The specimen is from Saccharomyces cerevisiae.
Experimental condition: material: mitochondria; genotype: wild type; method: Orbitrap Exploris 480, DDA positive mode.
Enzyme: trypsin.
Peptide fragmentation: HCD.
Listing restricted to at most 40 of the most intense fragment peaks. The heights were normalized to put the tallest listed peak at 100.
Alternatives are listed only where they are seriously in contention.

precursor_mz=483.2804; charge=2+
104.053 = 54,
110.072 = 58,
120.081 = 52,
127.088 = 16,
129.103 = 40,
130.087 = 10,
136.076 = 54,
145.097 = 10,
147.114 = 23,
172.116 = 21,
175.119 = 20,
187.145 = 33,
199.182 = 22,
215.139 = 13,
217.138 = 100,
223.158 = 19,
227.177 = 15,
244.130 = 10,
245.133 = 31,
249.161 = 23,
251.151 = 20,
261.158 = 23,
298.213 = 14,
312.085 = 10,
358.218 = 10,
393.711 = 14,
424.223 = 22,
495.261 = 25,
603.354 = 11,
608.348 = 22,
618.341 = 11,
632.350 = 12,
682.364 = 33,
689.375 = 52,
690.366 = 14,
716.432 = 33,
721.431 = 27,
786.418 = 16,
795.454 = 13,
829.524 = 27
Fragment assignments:
| m/z | ion |
|---|---|
| 147.11 | y1 |
| 261.16 | y2 |
| 424.22 | y3 |
| 495.26 | y4 |
| 608.35 | y5 |
| 721.43 | y6 |
| 245.13 | b2 |
| 358.22 | b3 |
| 129.10 | y1-H2O |
| 130.09 | y1-NH3 |
| 244.13 | y2-NH3 |
| 217.14 | a2 |
| 298.21 | int LIA |
| 104.05 | imm M |
| 136.08 | imm Y |
Ranking:
* MLLIAYNK: 99%
Molecular formula: C45H76N10O11S | Monoisotopic mass: 964.5416 Da | Precursor error: +4.8 ppm | Bonds covered: 6 of 7 | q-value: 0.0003 | Taxon: Saccharomyces cerevisiae | Precursor neutral mass: 964.546 Da | Residues whose order the peaks leave open: M1-L2